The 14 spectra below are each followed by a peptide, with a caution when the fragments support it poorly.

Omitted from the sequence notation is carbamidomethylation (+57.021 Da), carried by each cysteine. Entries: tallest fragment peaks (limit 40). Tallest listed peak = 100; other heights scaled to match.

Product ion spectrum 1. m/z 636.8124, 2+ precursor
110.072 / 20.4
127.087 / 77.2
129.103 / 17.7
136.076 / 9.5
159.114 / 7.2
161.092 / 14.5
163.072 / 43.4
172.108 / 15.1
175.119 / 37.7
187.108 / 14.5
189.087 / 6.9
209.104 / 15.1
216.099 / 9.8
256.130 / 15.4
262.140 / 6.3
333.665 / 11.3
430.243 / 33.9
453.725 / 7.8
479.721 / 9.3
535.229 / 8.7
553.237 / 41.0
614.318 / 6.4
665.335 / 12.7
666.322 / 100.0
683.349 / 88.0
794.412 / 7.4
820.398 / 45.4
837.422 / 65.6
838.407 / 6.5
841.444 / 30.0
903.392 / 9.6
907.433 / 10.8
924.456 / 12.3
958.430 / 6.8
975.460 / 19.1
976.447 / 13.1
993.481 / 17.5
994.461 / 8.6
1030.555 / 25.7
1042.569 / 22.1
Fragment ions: 110.07 (immonium H), 159.11 (internal SV-CO), 163.07 (y2), 187.11 (internal SV), 209.10 (b2), 262.14 (y3), 333.67 (b7²⁺), 453.73 (b9-H2O²⁺), 535.23 (b6-H2O), 553.24 (b6), 666.32 (b7), 820.40 (b8-NH3), 837.42 (b8), 907.43 (b9-NH3), 924.46 (b9), 993.48 (y10), 994.46 (b10-NH3)
First choice: HAADSALK[Carbamyl]SSVSG
Est. probability: 0.90
Modified residues: carbamylation on K8
Elemental formula: C51H85N17O21
Calculated monoisotopic mass: 1271.6106 Da
Matched intensity: 47%
Protein: D-alanine--D-alanine ligase (ddlA, A0A7H8UK63)

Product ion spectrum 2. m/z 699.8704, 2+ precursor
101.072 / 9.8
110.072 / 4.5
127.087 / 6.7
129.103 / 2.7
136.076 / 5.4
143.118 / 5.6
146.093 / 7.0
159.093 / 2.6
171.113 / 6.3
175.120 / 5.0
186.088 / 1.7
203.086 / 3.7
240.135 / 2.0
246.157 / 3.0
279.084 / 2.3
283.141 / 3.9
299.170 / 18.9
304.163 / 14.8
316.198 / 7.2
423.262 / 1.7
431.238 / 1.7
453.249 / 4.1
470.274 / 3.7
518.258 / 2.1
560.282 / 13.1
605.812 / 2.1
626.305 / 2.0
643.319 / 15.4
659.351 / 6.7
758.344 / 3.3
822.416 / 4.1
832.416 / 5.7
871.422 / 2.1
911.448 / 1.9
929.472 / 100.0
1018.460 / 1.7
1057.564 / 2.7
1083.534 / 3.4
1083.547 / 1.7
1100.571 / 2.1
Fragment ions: 101.07 (immonium Q), 143.12 (a2), 171.11 (b2), 175.12 (y1), 299.17 (b3), 304.16 (y2), 453.25 (b4-NH3), 470.27 (b4), 518.26 (y4), 605.81 (y11-H2O²⁺), 832.42 (y8), 929.47 (y9), 1083.55 (y10-NH3), 1100.57 (y10)
First choice: AVQK[Carbamyl]PGSAVVDER
Est. probability: 0.90
Modified residues: carbamylation on K4
Elemental formula: C58H99N19O21
Calculated monoisotopic mass: 1397.7263 Da
Matched intensity: 62%
Protein: Beta-galactosidase (lacZ, A0A7H8UJY5)

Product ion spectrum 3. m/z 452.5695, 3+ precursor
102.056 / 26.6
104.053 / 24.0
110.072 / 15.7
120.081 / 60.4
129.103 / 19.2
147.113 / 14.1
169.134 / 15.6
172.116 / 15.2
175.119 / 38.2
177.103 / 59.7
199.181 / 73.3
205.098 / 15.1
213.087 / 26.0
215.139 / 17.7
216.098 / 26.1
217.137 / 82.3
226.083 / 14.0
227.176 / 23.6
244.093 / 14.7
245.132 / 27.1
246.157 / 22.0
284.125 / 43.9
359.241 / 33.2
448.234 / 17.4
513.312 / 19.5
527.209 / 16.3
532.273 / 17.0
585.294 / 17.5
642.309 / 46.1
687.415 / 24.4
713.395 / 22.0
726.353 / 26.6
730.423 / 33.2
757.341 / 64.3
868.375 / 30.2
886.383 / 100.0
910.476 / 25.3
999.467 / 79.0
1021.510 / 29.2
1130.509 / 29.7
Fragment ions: 102.06 (immonium E), 175.12 (y1), 216.10 (a2), 226.08 (b2-H2O), 244.09 (b2), 246.16 (y2), 359.24 (y3), 513.31 (y4-NH3), 527.21 (b5), 713.40 (y6-NH3), 730.42 (y6)
First choice: NEPDAVAEK[Carbamyl]LAR
Est. probability: 0.90
Modified residues: carbamylation on K9
Elemental formula: C56H94N18O21
Calculated monoisotopic mass: 1354.6841 Da
Matched intensity: 20%
Protein: Serine--tRNA ligase (serS, A0A7H8UIK7)

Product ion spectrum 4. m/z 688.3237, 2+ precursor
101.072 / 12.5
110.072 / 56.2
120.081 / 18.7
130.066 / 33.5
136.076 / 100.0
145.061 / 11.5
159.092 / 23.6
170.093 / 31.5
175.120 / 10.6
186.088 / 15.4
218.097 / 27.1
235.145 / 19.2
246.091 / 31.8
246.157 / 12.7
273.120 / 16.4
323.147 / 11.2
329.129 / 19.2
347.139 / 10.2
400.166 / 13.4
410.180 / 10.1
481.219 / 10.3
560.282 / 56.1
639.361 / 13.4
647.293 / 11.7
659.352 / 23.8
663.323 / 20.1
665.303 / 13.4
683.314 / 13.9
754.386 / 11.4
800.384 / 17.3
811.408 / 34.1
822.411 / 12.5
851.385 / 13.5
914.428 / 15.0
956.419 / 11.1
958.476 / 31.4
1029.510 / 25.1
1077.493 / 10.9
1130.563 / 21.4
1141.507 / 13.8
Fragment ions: 110.07 (immonium H), 120.08 (immonium F), 218.10 (a2), 246.09 (b2), 329.13 (b3-H2O), 347.14 (b3), 400.17 (b4-H2O), 639.36 (y6), 754.39 (y7), 811.41 (y8), 958.48 (y9), 1029.51 (y10), 1130.56 (y11)
First choice: NMTAFGN[Deamidated]GHIANK
Est. probability: 0.98
Modified residues: deamidation on N7
Elemental formula: C58H90N18O19S
Calculated monoisotopic mass: 1374.6350 Da
Matched intensity: 36%
Protein: Porin OmpC (ompC, A0A7H8UHN8)

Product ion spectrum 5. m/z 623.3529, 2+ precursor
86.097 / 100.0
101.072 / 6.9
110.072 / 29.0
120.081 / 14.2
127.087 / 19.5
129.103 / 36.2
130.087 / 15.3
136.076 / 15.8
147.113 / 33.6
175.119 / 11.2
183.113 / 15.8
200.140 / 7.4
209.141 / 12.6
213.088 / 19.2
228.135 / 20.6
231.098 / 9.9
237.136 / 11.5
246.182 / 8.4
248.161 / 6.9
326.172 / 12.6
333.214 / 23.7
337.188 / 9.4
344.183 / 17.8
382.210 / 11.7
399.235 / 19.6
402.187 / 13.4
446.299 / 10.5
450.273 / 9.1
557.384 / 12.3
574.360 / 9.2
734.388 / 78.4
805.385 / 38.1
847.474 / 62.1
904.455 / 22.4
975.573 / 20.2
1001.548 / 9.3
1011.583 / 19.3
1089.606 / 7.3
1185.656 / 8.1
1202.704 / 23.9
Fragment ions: 86.10 (immonium L/I), 101.07 (immonium Q), 129.10 (y1-H2O), 130.09 (y1-NH3), 147.11 (y1), 200.14 (a2), 228.14 (b2), 246.18 (y2), 333.21 (y3), 382.21 (b3-NH3), 399.24 (b3), 446.30 (y4), 574.36 (y5), 734.39 (y6), 847.47 (y7), 1001.55 (y8-NH3)
First choice: LNK[Carbamyl]LCQISVK
Est. probability: 0.80
Alternative assignments: [Carbamyl]-LNKLCQISVK [0.05]
The doubt is over which residue is modified.

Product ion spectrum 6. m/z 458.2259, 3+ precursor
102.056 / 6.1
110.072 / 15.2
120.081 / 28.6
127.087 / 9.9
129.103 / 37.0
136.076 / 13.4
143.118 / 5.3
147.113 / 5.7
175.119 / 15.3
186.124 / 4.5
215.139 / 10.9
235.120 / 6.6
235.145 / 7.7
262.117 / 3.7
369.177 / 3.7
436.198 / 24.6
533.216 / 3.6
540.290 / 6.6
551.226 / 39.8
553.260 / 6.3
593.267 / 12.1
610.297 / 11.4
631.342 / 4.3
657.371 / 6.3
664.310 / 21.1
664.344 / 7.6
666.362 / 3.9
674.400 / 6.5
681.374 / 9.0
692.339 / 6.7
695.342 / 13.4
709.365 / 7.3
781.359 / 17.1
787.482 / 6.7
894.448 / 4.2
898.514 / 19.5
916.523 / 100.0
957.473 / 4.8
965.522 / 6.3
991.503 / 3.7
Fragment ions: 102.06 (immonium E), 110.07 (immonium H), 175.12 (y1), 436.20 (y3), 533.22 (y4-H2O), 551.23 (y4), 593.27 (b5-NH3), 610.30 (b5), 664.31 (y5), 681.37 (a6), 692.34 (b6-NH3), 709.37 (b6)
First choice: TEHK[Carbamyl]AVLDTCR
Est. probability: 0.85
Modified residues: carbamylation on K4
Elemental formula: C55H93N19O20S
Calculated monoisotopic mass: 1371.6565 Da
Matched intensity: 33%
Protein: Cysteine desulfurase IscS (iscS, A0AA42QW76)

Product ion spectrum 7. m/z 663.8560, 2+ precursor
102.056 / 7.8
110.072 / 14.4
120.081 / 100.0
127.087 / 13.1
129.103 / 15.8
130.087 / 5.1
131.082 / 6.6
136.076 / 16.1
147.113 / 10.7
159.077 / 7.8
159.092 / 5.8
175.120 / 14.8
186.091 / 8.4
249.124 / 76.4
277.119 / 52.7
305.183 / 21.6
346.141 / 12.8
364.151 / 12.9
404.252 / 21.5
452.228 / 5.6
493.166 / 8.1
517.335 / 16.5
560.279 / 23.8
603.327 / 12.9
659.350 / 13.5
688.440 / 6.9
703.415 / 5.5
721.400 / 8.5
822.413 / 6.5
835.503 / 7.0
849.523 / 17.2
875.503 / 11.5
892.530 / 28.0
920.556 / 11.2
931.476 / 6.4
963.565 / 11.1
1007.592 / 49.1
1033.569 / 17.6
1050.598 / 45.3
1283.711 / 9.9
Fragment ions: 102.06 (immonium E), 120.08 (immonium F), 129.10 (y1-H2O), 130.09 (y1-NH3), 131.08 (internal SA-CO), 147.11 (y1), 159.08 (internal SA), 249.12 (a2), 277.12 (b2), 305.18 (y3), 346.14 (b3-H2O), 364.15 (b3), 404.25 (y4), 517.34 (y5), 688.44 (y6), 835.50 (y7), 875.50 (y8-NH3), 892.53 (y8), 963.57 (y9), 1033.57 (y10-NH3), 1050.60 (y10)
First choice: FESAGFK[Carbamyl]IVGTK
Est. probability: 0.90
Modified residues: carbamylation on K7
Elemental formula: C61H95N15O18
Calculated monoisotopic mass: 1325.6980 Da
Matched intensity: 66%
Protein: Nucleoside diphosphate kinase (ndk, A0A4Q2ECW4)

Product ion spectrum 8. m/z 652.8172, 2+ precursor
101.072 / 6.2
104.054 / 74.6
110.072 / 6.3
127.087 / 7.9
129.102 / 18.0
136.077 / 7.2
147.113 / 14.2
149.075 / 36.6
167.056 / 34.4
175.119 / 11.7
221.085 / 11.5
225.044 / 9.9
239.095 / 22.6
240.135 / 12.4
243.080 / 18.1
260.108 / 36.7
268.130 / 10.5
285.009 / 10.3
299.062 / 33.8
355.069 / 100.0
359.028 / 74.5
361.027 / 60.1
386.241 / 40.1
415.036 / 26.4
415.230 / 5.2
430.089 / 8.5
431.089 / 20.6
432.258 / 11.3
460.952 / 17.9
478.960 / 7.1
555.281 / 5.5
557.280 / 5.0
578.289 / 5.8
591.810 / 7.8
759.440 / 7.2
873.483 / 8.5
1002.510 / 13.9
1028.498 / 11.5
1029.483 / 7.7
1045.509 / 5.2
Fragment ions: 101.07 (immonium Q), 104.05 (immonium M), 129.10 (y1-H2O), 147.11 (y1), 243.08 (b2-NH3), 260.11 (b2), 415.23 (y3-NH3), 432.26 (y3), 578.29 (y9-H2O²⁺), 1028.50 (y8-NH3), 1045.51 (y8)
First choice: MQENQEINK[Carbamyl]K
Est. probability: 0.40

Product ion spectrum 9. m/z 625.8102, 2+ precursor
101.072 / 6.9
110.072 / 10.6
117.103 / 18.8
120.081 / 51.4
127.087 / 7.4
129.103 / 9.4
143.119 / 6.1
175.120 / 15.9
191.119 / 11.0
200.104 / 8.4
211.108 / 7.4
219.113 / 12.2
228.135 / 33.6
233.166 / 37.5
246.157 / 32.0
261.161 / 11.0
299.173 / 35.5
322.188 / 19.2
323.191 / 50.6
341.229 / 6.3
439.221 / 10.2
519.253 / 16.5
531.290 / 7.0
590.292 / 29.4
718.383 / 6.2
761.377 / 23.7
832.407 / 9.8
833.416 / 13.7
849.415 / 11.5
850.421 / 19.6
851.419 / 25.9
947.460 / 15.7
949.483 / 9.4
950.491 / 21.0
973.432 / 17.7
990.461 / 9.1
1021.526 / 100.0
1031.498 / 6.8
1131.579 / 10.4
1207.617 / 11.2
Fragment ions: none
First choice: not identified

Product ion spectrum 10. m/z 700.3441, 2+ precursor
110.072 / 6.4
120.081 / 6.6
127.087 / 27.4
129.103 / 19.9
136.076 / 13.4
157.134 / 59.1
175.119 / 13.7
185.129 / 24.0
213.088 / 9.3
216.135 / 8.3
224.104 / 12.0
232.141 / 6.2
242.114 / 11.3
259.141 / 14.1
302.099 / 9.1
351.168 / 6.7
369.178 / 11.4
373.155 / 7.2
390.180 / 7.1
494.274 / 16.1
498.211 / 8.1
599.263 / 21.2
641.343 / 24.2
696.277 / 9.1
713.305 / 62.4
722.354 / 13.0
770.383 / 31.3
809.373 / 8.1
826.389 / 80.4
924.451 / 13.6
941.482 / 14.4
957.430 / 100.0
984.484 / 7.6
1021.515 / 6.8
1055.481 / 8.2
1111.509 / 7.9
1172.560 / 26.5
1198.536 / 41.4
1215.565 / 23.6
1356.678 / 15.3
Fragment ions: 136.08 (immonium Y), 157.13 (a2), 175.12 (y1), 185.13 (b2), 259.14 (internal SK[Carbamyl]), 390.18 (internal SK[Carbamyl]M), 498.21 (y3), 599.26 (y4), 696.28 (y5-NH3), 713.31 (y5), 826.39 (y6), 957.43 (y7), 1111.51 (y8-NH3), 1198.54 (y9-NH3), 1215.57 (y9)
First choice: AISK[Carbamyl]MLNTCYR
Est. probability: 0.90
Modified residues: carbamylation on K4
Elemental formula: C58H98N18O18S2
Calculated monoisotopic mass: 1398.6748 Da
Matched intensity: 60%
Protein: DNA-directed RNA polymerase subunit beta' (rpoC, A0A7H8UAG5)

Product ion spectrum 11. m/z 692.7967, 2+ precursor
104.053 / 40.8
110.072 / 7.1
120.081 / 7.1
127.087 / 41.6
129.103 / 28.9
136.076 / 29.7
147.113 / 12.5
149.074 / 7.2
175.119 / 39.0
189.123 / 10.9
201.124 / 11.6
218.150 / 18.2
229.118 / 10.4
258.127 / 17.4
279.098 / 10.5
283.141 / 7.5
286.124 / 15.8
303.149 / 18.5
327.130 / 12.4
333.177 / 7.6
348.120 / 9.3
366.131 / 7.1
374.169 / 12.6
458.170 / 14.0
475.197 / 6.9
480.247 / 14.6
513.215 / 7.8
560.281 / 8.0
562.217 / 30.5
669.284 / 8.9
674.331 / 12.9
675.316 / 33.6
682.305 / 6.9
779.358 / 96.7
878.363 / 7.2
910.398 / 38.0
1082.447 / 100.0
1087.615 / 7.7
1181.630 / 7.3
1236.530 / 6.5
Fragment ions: 104.05 (immonium M), 120.08 (immonium F), 129.10 (y1-H2O), 147.11 (y1), 201.12 (y2-NH3), 218.15 (y2), 286.12 (b2-NH3), 303.15 (b2), 333.18 (y3), 458.17 (b4-NH3), 475.20 (b4), 480.25 (y4), 513.22 (y9²⁺), 562.22 (internal PSDFD), 682.31 (y6), 779.36 (y7), 910.40 (y8), 1082.45 (y10), 1236.53 (y11-NH3)
First choice: MK[Carbamyl]GDMPSDFDAK
Est. probability: 0.90
Modified residues: carbamylation on K2
Elemental formula: C57H89N15O21S2
Calculated monoisotopic mass: 1383.5799 Da
Matched intensity: 61%

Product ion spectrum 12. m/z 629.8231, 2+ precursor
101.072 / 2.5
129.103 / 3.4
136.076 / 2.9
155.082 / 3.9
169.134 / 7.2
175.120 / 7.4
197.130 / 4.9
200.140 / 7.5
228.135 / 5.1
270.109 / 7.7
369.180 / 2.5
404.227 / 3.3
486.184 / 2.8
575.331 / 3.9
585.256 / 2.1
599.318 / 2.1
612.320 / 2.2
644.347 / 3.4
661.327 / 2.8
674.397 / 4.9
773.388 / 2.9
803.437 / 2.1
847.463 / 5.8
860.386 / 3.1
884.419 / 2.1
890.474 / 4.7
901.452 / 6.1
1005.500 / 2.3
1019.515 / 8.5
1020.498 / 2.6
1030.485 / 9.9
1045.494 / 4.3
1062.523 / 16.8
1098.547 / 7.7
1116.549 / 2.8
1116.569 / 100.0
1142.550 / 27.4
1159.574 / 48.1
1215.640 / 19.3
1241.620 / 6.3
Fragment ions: 101.07 (immonium Q), 169.13 (a2), 175.12 (y1), 197.13 (b2), 270.11 (internal PGD), 369.18 (b4), 404.23 (y3), 486.18 (internal PGDSE), 575.33 (y4), 585.26 (b6), 674.40 (y5), 803.44 (y6), 890.47 (y7), 1005.50 (y8), 1045.49 (y9-NH3), 1062.52 (y9), 1142.55 (y10-NH3), 1159.57 (y10)
First choice: VPGDSEVK[Carbamyl]QTR
Est. probability: 0.90
Modified residues: carbamylation on K8
Elemental formula: C51H87N17O20
Calculated monoisotopic mass: 1257.6313 Da
Matched intensity: 42%
Protein: Protein translocase subunit SecD (secD, A0A7H8UL54)

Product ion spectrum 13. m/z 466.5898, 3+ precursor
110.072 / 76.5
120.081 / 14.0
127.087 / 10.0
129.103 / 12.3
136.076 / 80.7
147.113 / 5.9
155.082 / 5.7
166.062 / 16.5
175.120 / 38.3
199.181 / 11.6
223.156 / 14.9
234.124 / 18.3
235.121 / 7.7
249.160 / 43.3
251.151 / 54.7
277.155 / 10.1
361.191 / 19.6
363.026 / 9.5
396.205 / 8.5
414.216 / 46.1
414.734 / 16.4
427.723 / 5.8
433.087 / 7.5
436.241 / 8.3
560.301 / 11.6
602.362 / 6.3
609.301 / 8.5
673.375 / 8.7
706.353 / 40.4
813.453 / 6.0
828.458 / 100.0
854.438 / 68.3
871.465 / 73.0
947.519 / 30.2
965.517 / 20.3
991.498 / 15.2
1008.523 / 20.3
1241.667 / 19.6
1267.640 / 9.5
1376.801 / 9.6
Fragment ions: none
First choice: none found

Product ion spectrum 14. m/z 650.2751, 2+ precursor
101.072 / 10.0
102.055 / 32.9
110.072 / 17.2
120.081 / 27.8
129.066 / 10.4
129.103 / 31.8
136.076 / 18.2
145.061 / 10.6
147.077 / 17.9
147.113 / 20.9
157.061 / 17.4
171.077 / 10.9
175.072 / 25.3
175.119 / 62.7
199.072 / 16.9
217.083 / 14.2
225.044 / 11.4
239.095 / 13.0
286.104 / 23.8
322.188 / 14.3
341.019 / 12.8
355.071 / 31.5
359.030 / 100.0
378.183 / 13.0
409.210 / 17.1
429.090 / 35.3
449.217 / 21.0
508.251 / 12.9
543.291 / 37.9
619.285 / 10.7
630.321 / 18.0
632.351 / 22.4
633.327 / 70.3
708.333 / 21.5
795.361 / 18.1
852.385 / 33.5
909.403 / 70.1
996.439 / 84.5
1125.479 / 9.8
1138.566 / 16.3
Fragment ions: 102.06 (immonium E), 120.08 (immonium F), 145.06 (internal SG), 147.08 (a2), 157.06 (b2-H2O), 175.07 (b2), 175.12 (y1), 199.07 (internal SE-H2O), 217.08 (internal SE), 286.10 (b3-H2O), 508.25 (y4), 619.29 (y5-H2O), 708.33 (y6), 795.36 (y7), 852.39 (y8), 909.40 (y9), 996.44 (y10), 1125.48 (y11)
First choice: SSESGGSAT[Formyl]FADR
Est. probability: 0.85
Modified residues: formylation on T9
Elemental formula: C51H78N16O24
Calculated monoisotopic mass: 1298.5375 Da
Matched intensity: 48%

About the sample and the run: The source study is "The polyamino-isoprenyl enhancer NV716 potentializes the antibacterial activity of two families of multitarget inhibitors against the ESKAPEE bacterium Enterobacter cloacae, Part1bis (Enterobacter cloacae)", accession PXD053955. Species of origin: Enterobacter cloacae. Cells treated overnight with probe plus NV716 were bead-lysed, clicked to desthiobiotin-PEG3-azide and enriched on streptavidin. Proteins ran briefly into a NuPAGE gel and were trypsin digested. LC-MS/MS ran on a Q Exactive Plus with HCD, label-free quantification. The peptides come from proteins digested with trypsin. Source instrument: Q Exactive Plus. Charge deconvolution was applied to those fragments whose charge was readable.